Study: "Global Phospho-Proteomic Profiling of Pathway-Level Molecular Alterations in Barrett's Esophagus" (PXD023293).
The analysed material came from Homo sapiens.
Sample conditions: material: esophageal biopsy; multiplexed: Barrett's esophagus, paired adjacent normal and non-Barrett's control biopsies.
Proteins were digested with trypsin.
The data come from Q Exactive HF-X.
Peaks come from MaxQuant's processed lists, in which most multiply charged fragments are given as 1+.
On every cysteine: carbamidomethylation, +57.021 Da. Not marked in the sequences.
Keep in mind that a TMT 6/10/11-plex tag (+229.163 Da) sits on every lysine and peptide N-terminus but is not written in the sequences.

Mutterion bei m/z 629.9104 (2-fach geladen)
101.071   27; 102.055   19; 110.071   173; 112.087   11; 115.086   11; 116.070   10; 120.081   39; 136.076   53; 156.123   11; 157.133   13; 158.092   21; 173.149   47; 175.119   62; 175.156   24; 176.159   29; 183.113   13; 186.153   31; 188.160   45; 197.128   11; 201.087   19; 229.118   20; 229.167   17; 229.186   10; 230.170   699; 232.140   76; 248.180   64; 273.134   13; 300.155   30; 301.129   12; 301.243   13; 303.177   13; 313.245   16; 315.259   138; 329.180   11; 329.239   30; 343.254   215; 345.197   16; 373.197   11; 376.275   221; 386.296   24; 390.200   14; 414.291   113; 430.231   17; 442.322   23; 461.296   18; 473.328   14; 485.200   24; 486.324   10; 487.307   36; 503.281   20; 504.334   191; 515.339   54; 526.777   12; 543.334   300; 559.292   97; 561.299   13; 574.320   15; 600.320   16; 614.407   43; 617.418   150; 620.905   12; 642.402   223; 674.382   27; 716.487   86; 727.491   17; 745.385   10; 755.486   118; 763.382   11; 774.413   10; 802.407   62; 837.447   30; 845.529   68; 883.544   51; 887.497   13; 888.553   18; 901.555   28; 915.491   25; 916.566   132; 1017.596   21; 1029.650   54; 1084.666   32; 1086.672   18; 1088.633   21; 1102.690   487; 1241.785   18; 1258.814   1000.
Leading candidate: LAEVIQK
ID confidence: almost certain
Precursor mass error: +0.0 ppm
Matched intensity: 65%
Order not fixed by the main ion series: none
Assignments: [(376.28, "y1"), (504.33, "y2"), (617.42, "y3"), (716.49, "y4"), (845.53, "y5"), (916.57, "y6"), (343.25, "b1"), (414.29, "b2"), (543.33, "b3"), (642.40, "b4"), (755.49, "b5"), (883.54, "b6"), (486.32, "y2-H2O"), (487.31, "y2-NH3"), (315.26, "a1"), (386.30, "a2"), (515.34, "a3"), (614.41, "a4"), (727.49, "a5"), (620.91, "precursor-H2O(2+)"), (1258.81, "precursor"), (300.16, "int. AEV"), (101.07, "imm. Q"), (102.06, "imm. E"), (230.17, "tag ion")]